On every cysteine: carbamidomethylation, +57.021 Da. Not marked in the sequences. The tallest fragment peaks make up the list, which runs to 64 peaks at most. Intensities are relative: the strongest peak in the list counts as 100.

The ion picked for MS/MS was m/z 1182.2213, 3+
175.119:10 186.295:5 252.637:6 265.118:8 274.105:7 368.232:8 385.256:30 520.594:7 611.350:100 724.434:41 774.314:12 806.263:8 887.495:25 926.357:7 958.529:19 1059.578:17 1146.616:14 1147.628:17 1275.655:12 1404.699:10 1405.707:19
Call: LSADEEELGTDAAQIGEFTYEESTAYIPEPIR, probable
Chemical formula: C155H234N36O59 | Error: +0.1 ppm | Protein: Ammonium transporter MEP2 (MEP2, P41948) | Position in protein: 425-456 | Protein's organism: Saccharomyces cerevisiae | Observed mass: 3543.642 Da | Residues the ladder does not order: L1-E7, L8-Y20, P28-E29, P30-I31
Marked peaks: 175.12 -> y(1), 265.12 -> internal-TY, 274.11 -> internal-SAD, 368.23 -> y(3)-NH3, 385.26 -> y(3), 611.35 -> y(5), 724.43 -> y(6), 774.31 -> b(7), 887.50 -> y(7), 958.53 -> y(8), 1059.58 -> y(9), 1146.62 -> y(10), 1147.63 -> y(10) M+1, 1275.66 -> y(11), 1404.70 -> y(12)

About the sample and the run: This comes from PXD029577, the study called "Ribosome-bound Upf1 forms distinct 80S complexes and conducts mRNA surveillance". Sample origin: Saccharomyces cerevisiae. Conditions of this sample: method: Orbitrap Fusion Lumos, C-terminal FLAG tag dataset. Cleaved with trypsin.